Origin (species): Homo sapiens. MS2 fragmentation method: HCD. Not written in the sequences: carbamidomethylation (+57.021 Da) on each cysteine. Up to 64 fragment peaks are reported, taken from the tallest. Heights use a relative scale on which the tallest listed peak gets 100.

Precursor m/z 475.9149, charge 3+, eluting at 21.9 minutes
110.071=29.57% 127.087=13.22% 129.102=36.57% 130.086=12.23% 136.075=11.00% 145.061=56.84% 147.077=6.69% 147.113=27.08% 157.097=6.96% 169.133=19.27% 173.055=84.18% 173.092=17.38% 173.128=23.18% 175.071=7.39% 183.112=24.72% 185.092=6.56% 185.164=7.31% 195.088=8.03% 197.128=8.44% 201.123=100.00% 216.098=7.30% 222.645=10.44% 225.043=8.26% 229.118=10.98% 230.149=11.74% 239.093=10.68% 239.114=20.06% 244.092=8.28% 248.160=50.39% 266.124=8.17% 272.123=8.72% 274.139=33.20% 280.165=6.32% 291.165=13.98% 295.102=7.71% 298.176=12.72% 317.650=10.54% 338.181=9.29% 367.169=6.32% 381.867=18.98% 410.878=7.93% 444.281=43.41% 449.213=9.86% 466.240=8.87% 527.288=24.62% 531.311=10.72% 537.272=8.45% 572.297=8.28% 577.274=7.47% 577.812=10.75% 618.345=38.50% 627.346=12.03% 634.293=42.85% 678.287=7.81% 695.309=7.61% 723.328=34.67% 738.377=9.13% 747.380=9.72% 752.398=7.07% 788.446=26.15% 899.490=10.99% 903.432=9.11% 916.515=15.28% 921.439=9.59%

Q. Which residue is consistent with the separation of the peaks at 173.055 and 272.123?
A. The spacing of 99.068 matches valine (V), whose residue mass is 99.068.

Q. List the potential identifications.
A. [Carbamyl]-EVTHQGLSSPVTK
Match probability: 99%

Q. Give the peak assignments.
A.
m/z 147.11: y1
m/z 248.16: y2
m/z 444.28: y4
m/z 222.65: y4++
m/z 531.31: y5
m/z 618.35: y6
m/z 788.45: y8
m/z 916.52: y9
m/z 527.29: y10++
m/z 577.81: y11++
m/z 627.35: y12++
m/z 173.06: b1
m/z 272.12: b2
m/z 695.31: b6
m/z 129.10: y1-H2O
m/z 130.09: y1-NH3
m/z 230.15: y2-H2O
m/z 899.49: y9-NH3
m/z 678.29: b6-NH3
m/z 145.06: a1
m/z 147.08: internal-SS-CO
m/z 157.10: internal-SP-CO
m/z 169.13: internal-PV-CO
m/z 173.13: internal-VT-CO
m/z 175.07: internal-SS
m/z 183.11: internal-VT-H2O
m/z 185.09: internal-SP
m/z 197.13: internal-PV
m/z 201.12: internal-VT
m/z 239.11: internal-TH
m/z 266.12: internal-HQ
m/z 280.17: internal-PVT-H2O
m/z 298.18: internal-PVT
m/z 338.18: internal-VTH
m/z 466.24: internal-VTHQ
m/z 110.07: imm. H

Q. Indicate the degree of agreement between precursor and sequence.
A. Calculation gives m/z 475.9159, hence an error of -2.2 ppm.

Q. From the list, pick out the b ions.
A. b1, b2 and b6.

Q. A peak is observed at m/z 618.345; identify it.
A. The peak at m/z 618.345 belongs to y6, i.e. the last 6 residues (SSPVTK), charge 1+.

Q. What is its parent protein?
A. Immunoglobulin kappa constant (IGKC, P01834), residues 88 to 100 (not unique: other genes encoding it, 1).